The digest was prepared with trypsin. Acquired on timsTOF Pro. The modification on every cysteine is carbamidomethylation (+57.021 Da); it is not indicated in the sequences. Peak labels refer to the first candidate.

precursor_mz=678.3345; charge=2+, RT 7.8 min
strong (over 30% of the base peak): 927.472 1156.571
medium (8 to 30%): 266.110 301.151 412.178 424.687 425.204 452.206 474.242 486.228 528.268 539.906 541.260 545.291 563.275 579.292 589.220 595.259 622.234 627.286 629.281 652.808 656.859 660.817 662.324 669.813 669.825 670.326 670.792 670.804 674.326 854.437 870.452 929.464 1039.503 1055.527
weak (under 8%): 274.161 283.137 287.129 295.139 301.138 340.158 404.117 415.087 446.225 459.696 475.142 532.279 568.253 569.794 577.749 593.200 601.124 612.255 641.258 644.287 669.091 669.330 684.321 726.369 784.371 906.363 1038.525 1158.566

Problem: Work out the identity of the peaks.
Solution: 283.137 is b3-H2O; 301.151 is b3; 412.178 is b4-NH3; 486.228 is b5; 528.268 is y10 2+; 545.291 is y5; 569.794 is y11-H2O 2+; 669.330 is parent-H2O 2+; 669.825 is parent-NH3 2+; 674.326 is y6; 870.452 is y8; 927.472 is y9; 1055.527 is y10; 1156.571 is y11

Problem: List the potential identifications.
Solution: AQTQGPVEAETPK (prob. 0.99)

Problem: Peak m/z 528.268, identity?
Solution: That's y10 2+ at m/z 528.268, in other words the last 10 residues (QGPVEAETPK), charge 2+.

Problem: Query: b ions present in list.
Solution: b3 and b5.

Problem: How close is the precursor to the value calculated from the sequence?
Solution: Error in ppm: -13.6 (calculated m/z 678.3437).

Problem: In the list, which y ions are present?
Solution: y5, y6, y8, y9, y10 and y11.